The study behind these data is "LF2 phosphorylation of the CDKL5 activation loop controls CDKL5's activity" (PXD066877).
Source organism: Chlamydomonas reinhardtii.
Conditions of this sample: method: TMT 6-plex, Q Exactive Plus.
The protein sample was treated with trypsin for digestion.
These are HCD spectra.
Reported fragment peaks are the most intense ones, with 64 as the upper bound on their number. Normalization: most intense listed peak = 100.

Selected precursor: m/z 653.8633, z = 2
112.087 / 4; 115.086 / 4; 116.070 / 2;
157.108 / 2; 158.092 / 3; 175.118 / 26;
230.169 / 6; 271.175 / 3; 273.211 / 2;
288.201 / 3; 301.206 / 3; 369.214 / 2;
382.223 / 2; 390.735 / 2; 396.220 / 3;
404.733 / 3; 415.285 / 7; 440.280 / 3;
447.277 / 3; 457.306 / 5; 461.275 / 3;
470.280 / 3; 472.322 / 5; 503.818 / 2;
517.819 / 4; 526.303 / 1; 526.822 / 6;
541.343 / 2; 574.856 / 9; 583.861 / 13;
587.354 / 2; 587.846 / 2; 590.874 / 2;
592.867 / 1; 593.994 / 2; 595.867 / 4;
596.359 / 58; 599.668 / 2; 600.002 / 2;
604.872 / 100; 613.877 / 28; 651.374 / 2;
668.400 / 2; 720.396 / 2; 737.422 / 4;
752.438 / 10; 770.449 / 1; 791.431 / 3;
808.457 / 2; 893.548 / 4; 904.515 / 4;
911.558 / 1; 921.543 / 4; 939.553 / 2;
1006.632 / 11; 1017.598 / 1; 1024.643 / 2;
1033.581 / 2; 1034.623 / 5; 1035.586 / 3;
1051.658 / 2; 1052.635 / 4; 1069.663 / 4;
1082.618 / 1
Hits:
- [TMT6plex]-ARPNS[Phospho]ALLR, 99%
Molecular formula: C50[13C]4H97N17[15N]O17P
Cleavages seen: 6 of 8
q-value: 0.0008
Protein's organism: Chlamydomonas reinhardtii
Observed mass: 1305.712 Da
Residues the ladder does not order: P3-N4, A6-L7
Ion assignments: 175.118 y(1), 288.201 y(2), 472.322 y(4), 301.206 b(1), 457.306 b(2), 668.400 b(4), 157.108 y(1)-H2O, 158.092 y(1)-NH3, 271.175 y(2)-NH3, 541.343 y(5)-H3PO4, 752.438 y(7)-H3PO4, 440.280 b(2)-NH3, 651.374 b(4)-NH3, 737.422 b(5)-H3PO4, 369.214 b(5)-H3PO4^2+, 808.457 b(6)-H3PO4, 404.733 b(6)-H3PO4^2+, 921.543 b(7)-H3PO4, 461.275 b(7)-H3PO4^2+, 1034.623 b(8)-H3PO4, 517.819 b(8)-H3PO4^2+, 273.211 a(1), 604.872 p-H3PO4^2+, 112.087 immonium R-NH3, 230.169 intact tag